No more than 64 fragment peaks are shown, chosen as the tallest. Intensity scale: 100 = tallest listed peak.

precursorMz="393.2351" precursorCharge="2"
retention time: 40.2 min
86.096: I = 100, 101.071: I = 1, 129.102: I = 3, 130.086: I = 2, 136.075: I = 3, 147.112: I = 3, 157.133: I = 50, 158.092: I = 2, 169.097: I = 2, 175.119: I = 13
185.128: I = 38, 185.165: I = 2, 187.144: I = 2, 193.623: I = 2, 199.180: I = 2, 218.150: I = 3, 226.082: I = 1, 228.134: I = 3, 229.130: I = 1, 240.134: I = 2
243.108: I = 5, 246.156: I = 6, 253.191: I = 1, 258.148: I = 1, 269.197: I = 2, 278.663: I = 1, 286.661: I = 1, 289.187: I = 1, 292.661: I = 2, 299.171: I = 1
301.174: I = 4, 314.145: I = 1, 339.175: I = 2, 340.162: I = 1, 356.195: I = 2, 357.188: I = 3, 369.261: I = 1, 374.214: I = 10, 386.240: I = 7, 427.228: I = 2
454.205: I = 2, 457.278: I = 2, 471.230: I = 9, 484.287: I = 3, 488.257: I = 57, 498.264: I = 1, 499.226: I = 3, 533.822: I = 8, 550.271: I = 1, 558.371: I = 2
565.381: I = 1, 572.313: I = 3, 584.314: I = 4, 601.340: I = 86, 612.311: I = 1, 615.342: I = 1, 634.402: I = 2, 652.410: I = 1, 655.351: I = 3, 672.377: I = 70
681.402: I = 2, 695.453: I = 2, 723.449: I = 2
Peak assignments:
| m/z | ion |
|---|---|
| 175.119 | y1 |
| 246.156 | y2 |
| 374.214 | y3 |
| 488.257 | y4 |
| 601.340 | y5 |
| 301.174 | y5^2 |
| 672.377 | y6 |
| 185.128 | b2 |
| 158.092 | y1-17 |
| 229.130 | y2-17 |
| 357.188 | y3-17 |
| 471.230 | y4-17 |
| 584.314 | y5-17 |
| 292.661 | y5-17^2 |
| 655.351 | y6-17 |
| 157.133 | a2 |
| 228.134 | int. IN |
| 243.108 | int. NQ |
| 299.171 | int. AIN |
| 314.145 | int. NQA |
| 356.195 | int. INQ |
| 427.228 | int. AINQ |
| 86.096 | imm L/I |
| 101.071 | imm Q |
ID: IAINQAR, secure
Mods: none
Calculated mass: 784.4555 Da
Matched intensity: 85%
Cleavages seen: 6 of 6
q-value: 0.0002
Measured neutral mass: 784.456 Da
Residues the ladder does not order: none
Apparently also in the isolation window: IVRPVSAAPAAK, charge 3, m/z 393.91; its peaks: y1 147.112, y2 218.150, y3 289.187, b3 369.261, y4 386.240, y5 457.278, b5 565.381, y7 615.342, b6 652.410, b7 723.449

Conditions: Recorded for this sample: material: cell lysate; treatment: vehicle (DMSO); time: 4 h. The digestion used trypsin. MS/MS acquired on Orbitrap Fusion.